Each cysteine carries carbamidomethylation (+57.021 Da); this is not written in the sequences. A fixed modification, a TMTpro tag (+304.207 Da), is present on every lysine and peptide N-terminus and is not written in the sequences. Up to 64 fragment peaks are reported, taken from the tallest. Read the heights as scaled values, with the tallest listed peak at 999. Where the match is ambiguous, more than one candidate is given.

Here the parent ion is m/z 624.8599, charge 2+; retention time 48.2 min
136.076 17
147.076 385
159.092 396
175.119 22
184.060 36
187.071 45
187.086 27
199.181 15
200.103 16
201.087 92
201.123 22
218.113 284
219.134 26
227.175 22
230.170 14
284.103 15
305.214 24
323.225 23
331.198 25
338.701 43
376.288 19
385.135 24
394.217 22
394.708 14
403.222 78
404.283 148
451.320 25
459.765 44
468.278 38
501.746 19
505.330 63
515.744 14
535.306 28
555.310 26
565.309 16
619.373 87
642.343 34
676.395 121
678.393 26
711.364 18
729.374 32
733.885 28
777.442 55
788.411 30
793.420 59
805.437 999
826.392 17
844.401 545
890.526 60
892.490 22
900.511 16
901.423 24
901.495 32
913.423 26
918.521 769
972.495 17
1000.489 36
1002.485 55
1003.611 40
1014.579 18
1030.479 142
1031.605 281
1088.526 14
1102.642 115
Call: VTNGELLAQ, 0.99
PTMs: only the fixed ones
Theoretical neutral mass: 1247.7046 Da
Mass error: +0.5 ppm
Explained intensity: 65%
Cleavages seen: 8 of 8
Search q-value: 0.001
Source protein: Endophilin-B2 (Sh3glb2, Q8R3V5)
Organism: Mus musculus
Measured neutral mass: 1247.705 Da
Ion assignments: 147.076 (y1); 187.071 (GE internal); 199.181 (LL-CO internal); 200.103 (y2-H2O); 201.087 (y2-NH3); 218.113 (y2); 227.175 (LL internal); 305.214 (cleaved tag); 331.198 (y3); 376.288 (a1); 404.283 (b1); 505.330 (b2); 555.310 (y5-H2O); 619.373 (b3); 676.395 (b4); 777.442 (a5); 788.411 (b5-NH3); 805.437 (b5); 890.526 (a6); 900.511 (b6-H2O); 901.495 (b6-NH3); 918.521 (b6); 1003.611 (a7); 1014.579 (b7-NH3); 1031.605 (b7); 1102.642 (b8)

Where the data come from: The sample was sourced from Mus musculus. Sample conditions: extract: streptavidin-enriched biotinylated proteins; fraction: fraction 4. Proteolysis: trypsin. Acquired with HCD fragmentation.